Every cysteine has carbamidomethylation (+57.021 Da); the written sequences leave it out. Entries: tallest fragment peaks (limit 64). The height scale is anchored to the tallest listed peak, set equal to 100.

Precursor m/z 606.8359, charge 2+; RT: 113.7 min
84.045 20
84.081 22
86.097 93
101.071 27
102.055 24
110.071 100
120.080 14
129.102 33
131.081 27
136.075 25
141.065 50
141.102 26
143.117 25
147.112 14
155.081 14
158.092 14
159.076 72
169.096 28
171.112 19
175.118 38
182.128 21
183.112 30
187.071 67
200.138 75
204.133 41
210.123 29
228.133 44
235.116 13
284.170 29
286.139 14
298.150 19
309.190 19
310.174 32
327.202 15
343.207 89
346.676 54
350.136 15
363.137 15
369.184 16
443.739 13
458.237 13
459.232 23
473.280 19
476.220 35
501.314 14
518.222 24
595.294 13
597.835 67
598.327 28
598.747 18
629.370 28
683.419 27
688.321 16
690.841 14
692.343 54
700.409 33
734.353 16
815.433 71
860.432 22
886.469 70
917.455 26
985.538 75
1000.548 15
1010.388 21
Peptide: QVVAN[Deamidated]AQALAAR
Estimated probability: 0.99
Alternatives: nothing close
Theoretical neutral mass: 1211.6622 Da | Mass error: -4.1 ppm | Matched intensity: 39% | Bond coverage: 7 of 11 | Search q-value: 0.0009 | Stretches of unproven order: Q1-V2, A8-A11
Assignments: immonium Q-NH3 (84.045), immonium L/I (86.097), a1 (101.071), y1-NH3 (158.092), y1 (175.118), a2 (200.138), b2-H2O (210.123), b2 (228.133), internal-VAN[Deamidated] (286.139), b3-H2O (309.190), b3-NH3 (310.174), b3 (327.202), y9(2+) (443.739), y5 (501.314), p-H2O(2+) (597.835), p-NH3(2+) (598.327), y6 (629.370), y7 (700.409), y8 (815.433), y9 (886.469), y10 (985.538)

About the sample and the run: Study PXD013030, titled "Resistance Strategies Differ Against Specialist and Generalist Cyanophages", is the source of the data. Conditions of this sample: organism: Synechococcus; treatment: cyanophage infection. Enzyme: trypsin. Spectra were acquired by HCD fragmentation; the instrument was Q Exactive.